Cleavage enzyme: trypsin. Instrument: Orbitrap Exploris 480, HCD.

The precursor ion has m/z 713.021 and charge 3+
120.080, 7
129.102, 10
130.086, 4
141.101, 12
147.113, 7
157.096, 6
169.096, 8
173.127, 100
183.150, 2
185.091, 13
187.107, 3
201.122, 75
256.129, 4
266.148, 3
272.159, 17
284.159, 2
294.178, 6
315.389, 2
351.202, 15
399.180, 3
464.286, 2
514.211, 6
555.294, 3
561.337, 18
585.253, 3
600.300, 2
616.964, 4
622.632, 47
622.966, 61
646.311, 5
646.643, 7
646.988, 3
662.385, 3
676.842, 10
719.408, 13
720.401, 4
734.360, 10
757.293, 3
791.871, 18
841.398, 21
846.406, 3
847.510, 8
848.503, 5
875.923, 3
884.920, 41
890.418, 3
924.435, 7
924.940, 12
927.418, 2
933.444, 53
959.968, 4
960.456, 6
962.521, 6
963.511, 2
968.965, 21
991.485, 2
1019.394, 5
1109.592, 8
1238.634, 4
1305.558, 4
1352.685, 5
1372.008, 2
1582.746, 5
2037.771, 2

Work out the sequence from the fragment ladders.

The precursor's neutral mass is 2136.041 Da, given m/z 713.021 and charge 3+.

Beginning at water plus a proton (19.018), read the y ions from the C-terminus:
y1 147.113: +128.095 = K
y2 294.178: +147.065 = F
y3 351.202: +57.024 = G
y4 464.286: +113.084 = L/I
y5 561.337: +97.051 = P
y6 662.385: +101.048 = T
y7 719.408: +57.023 = G
y8 847.510: +128.102 = K
y9 962.521: +115.011 = D
y10 1109.592: +147.071 = F
y11 1238.634: +129.042 = E
y12 1352.685: +114.051 = N
y14 1582.746: +230.061 = a mass that would fit D + D
The gap from the last y ion to the whole peptide (MH+) is 554.30, which corresponds to a gap of unknown composition

Reading from the N-terminal end, the b series starts at a proton (1.007):
b2 201.122: +200.115 = maybe L/I + S, or T + V; order not shown
b3 272.159: +71.037 = A

b 272.159 plus y 1582.746 differs from the neutral mass plus two protons by 283.15 = maybe P + W; order not shown

From these steps alone: [200.115 Da]A[283.15 Da][230.061 Da]NEFDKGTPLGFK. L is written for L/I.

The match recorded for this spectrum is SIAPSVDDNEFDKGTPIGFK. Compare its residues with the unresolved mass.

SI weighs 200.116, for the gap of 200.115.
PSV weighs 283.153, for the gap of 283.15.
DD weighs 230.054, for the gap of 230.061.
Total: 2136.038 Da calculated, 2136.041 Da from the precursor.

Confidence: 99%
Marked peaks:
173.127 → a2+
201.122 → b2+
622.966 → y17+++ isotope
933.444 → y17++
622.632 → y17+++
884.920 → y16++
841.398 → y15++
968.965 → y18++
791.871 → y14++
561.337 → y5+
272.159 → b3+
351.202 → y3+
719.408 → y7+
185.091 → internal PS
141.101 → internal AP-CO
924.940 → y17-NH3++
129.102 → y1-H2O+
676.842 → y12++
734.360 → y13++
847.510 → y8+
169.096 → internal AP
1109.592 → y10+
646.643 → y18+++ isotope
120.080 → imm(F)
147.113 → y1+
924.435 → y17-H2O++
962.521 → y9+
157.096 → internal PS-CO
960.456 → y18-NH3++
514.211 → internal PSVDD
294.178 → y2+
646.311 → y18+++
1352.685 → y12+
1582.746 → y14+
256.129 → internal APS
1238.634 → y11+
130.086 → y1-NH3+
959.968 → y18-H2O++
875.923 → y16-H2O++
187.107 → internal SV
266.148 → internal PSV-H2O
555.294 → y10++
662.385 → y6+
284.159 → internal PSV
464.286 → y4+